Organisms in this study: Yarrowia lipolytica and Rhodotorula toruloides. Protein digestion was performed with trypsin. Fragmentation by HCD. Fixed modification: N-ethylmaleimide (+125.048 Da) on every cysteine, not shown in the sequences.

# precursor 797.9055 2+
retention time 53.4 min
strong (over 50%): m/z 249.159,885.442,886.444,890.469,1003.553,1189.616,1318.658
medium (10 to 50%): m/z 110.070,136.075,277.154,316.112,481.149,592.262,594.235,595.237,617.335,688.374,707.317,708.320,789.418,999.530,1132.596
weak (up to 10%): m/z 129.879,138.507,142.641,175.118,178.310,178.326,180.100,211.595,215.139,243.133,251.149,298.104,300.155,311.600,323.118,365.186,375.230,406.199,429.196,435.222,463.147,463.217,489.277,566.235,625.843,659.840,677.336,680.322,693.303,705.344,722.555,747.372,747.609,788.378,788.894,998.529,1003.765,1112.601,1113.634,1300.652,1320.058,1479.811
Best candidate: YLEGEITTAQNSLR
Certainty: 99%
Chemical formula: C68H111N19O25
Monoisotopic mass: 1593.7999 Da
Precursor mass error: -2.1 ppm
Matched intensity: 58%
Backbone bonds with an ion: 11 of 13
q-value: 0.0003
Order not fixed by the main ion series: Y1-L2, S12-L13
Labelled peaks:
immonium Y: 136.075
y1: 175.118
int IT: 215.139
int LE: 243.133
a2: 249.159
b2: 277.154
int EGE-H2O: 298.104
int LEG: 300.155
int EGE: 316.112
y3: 375.230
b3: 406.199
int LEGE: 429.196
a4: 435.222
b4: 463.217
y4: 489.277
b5: 592.262
y5: 617.335
y12++: 659.840
y6: 688.374
b6: 705.344
b7-H2O: 788.378
precursor-H2O++: 788.894
y7: 789.418
y8: 890.469
y9: 1003.553
y10: 1132.596
y11: 1189.616
y12-H2O: 1300.652
y12: 1318.658